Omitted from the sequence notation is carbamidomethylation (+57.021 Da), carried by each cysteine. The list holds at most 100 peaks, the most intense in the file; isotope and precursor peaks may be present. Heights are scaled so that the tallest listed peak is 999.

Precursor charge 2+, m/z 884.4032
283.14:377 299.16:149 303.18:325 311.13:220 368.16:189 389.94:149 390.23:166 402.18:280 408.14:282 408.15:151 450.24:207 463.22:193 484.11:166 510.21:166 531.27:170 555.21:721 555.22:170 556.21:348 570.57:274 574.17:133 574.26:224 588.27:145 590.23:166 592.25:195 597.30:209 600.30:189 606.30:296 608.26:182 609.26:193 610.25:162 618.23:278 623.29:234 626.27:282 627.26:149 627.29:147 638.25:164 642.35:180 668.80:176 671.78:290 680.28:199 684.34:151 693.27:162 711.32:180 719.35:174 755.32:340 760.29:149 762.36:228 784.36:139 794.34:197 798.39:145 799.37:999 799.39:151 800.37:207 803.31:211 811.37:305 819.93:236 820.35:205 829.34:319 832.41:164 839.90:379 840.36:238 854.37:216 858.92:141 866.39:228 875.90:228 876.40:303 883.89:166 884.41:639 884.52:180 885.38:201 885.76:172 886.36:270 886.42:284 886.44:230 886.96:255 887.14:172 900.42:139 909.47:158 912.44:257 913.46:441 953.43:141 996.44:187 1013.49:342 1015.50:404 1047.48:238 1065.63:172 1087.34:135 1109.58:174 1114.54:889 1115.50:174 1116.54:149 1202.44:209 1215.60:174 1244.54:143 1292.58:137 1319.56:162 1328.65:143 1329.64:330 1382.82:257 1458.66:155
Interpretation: FYEDVTTLYEGFQR 99%
Chemical formula: C82H114N18O26
Theoretical neutral mass: 1766.8152 Da
Bonds covered: 9 of 13
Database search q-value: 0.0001
Neutral mass: 1766.792 Da
Specificity: one end was not made by the enzyme
Interpreted peaks:
283.14 → a2
303.18 → y2
311.13 → b2
408.14 → YED internal
450.24 → y3
463.22 → LYEG internal
555.21 → b4
556.21 → b4 M+1
755.32 → b6
799.37 → y6
800.37 → y6 M+1
875.90 → prec-NH3++
876.40 → prec-NH3++ M+1
884.41 → prec++
912.44 → y7
1013.49 → y8
1114.54 → y9
1328.65 → y11

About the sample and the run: Sample details: organism: Macaca fascicularis; material: sperm. Enzyme: trypsin. Acquisition was done on timsTOF Pro.